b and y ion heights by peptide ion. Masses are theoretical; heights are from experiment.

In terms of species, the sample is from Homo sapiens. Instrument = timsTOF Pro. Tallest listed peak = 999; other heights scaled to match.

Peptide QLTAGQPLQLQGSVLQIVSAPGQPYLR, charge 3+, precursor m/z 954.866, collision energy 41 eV
242.150	685	b2
414.235	585	b4
415.730	699	y7^2
451.266	799	y3
471.256	392	b5
544.298	785	y10^2
548.319	571	y4
599.315	528	b6
600.840	250	y11^2
676.378	392	y5
696.367	243	b7
733.399	400	y6
809.452	428	b8
830.452	999	y7
901.489	293	y8
937.510	264	b9
988.521	221	y9
1050.594	435	b10
1087.589	385	y10
1178.653	364	b11
1200.674	321	y11
1328.732	235	y12
1421.775	136	b14

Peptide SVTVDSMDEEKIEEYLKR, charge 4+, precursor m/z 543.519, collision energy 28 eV
288.155	749	b3
290.184	125	y4^2
303.214	290	y2
387.224	414	b4
416.298	511	y3
539.816	482	y8^2
579.361	482	y4
604.338	369	y9^2
668.859	999	y10^2
708.404	494	y5
726.372	392	y11^2
791.893	261	y12^2
835.409	216	y13^2
837.446	363	y6
892.922	278	y14^2
942.456	471	y15^2
950.531	244	y7
1078.625	125	y8

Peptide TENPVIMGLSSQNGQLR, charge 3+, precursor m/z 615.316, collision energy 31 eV
288.203	744	y2
345.140	661	b3
358.196	999	y6^2
416.262	379	y3
442.193	296	b4
473.283	696	y4
501.770	840	y9^2
541.262	558	b5
587.326	840	y5
595.801	586	y11^2
652.343	269	y12^2
654.346	407	b6
701.877	668	y13^2
715.385	62	y6
785.386	420	b7
802.417	703	y7
807.425	427	y15^2
842.408	358	b8
889.449	923	y8
955.492	358	b9
1002.533	255	y9
1042.524	393	b10
1059.554	469	y10
1190.595	158	y11

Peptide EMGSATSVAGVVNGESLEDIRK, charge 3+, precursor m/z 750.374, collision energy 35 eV
405.144	531	b4
416.298	320	y3
476.181	531	b5
523.777	462	y9^2
531.325	434	y4
580.799	354	y10^2
630.333	417	y11^2
660.367	571	y5
708.378	434	y13^2
743.897	559	y14^2
773.452	320	y6
793.431	497	y15^2
836.947	999	y16^2
860.484	154	y7
887.471	617	y17^2
922.989	405	y18^2
966.505	548	y19^2
995.016	457	y20^2
1046.548	320	y9
1160.591	303	y10
1259.659	257	y11
1358.727	263	y12
1415.749	126	y13
1486.786	263	y14

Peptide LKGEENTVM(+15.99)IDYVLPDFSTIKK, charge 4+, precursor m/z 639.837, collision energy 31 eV
242.186	619	b2
336.172	647	b6^2
386.695	732	b7^2
388.292	879	y3
428.250	514	b4
436.230	591	b8^2
468.263	345	y8^2
489.340	915	y4
509.747	668	b9^2
524.805	612	y9^2
557.293	387	b5
574.340	70	y10^2
623.803	528	b11^2
671.336	443	b6
705.334	718	b12^2
713.385	999	y12^2
723.440	598	y6
769.927	500	y13^2
772.384	169	b7
838.467	640	y7
843.445	577	y14^2
871.452	373	b8
935.520	676	y8
1018.487	471	b9
1048.604	155	y9
1129.567	387	y19^2
1147.672	331	y10
1310.735	450	y11
1425.762	267	y12

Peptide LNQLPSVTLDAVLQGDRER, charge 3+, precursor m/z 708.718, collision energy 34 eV
356.193	999	b3
460.263	516	y3
469.277	477	b4
522.283	685	y9^2
575.290	496	y4
686.863	503	y12^2
760.370	477	y6
779.913	307	y14^2
828.439	993	y15^2
884.981	568	y16^2
949.010	366	y17^2
972.522	653	y8

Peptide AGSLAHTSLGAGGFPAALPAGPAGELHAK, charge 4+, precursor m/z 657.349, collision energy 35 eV
218.150	241	y2
299.171	164	y5^2
327.682	246	y6^2
329.182	136	b4
355.209	187	y3
363.182	192	b8^2
411.727	580	y8^2
440.238	280	y9^2
448.235	323	b10^2
468.293	209	y4
475.756	243	y10^2
483.754	348	b11^2
512.265	402	b12^2
524.283	999	y11^2
537.278	365	b6
540.775	379	b13^2
580.825	309	y12^2
597.336	241	y5
638.326	229	b7
651.862	399	y14^2
654.357	538	y6
662.836	195	b15^2
698.354	360	b16^2
700.388	164	y15^2
725.358	461	b8
725.394	402	y7
733.873	243	b17^2
773.922	263	y16^2
802.433	246	y17^2
822.447	668	y8
838.442	167	b9
879.468	416	y9
895.463	365	b10
950.505	178	y10
951.497	252	b22^2
951.515	116	y21^2
966.500	198	b11
1023.522	192	b12
1047.558	597	y11
1080.543	453	b13
1160.642	187	y12
1227.612	277	b14
1231.679	42	y13

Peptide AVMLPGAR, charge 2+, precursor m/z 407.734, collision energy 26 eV
302.153	297	b3
303.178	346	y3
400.230	865	y4
513.314	925	y5
644.355	999	y6
743.423	321	y7

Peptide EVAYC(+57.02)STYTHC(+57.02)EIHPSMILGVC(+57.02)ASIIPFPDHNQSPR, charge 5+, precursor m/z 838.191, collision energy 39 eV
300.155	999	b3
369.686	307	y6^2
475.726	666	y8^2
549.260	348	y9^2
597.786	806	y10^2
601.305	409	y5
623.249	371	b5
654.328	318	y11^2
710.870	397	y12^2
738.364	276	y6
754.386	299	y13^2
789.905	344	y14^2
853.391	185	y7
869.920	250	y15^2
876.361	34	b14^2
947.965	227	y17^2
950.444	484	y8
974.392	220	b8
1004.507	397	y18^2
1033.924	148	b17^2
1097.512	333	y9
1175.519	235	b20^2
1194.565	197	y10
1305.068	254	b22^2
1307.649	163	y11
1340.587	170	b23^2

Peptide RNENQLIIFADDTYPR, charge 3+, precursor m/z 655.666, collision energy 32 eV
257.622	999	b4^2
272.172	669	y2
321.651	952	b5^2
378.193	795	b6^2
400.194	472	b3
434.735	543	b7^2
435.235	535	y3
491.277	724	b8^2
514.237	519	b4
536.283	700	y4
642.295	913	b5
651.310	818	y5
755.379	614	b6
766.337	362	y6
837.374	936	y7
847.413	150	b14^2
868.464	850	b7
981.548	496	b8
984.442	543	y8
1097.526	370	y9
1210.610	527	y10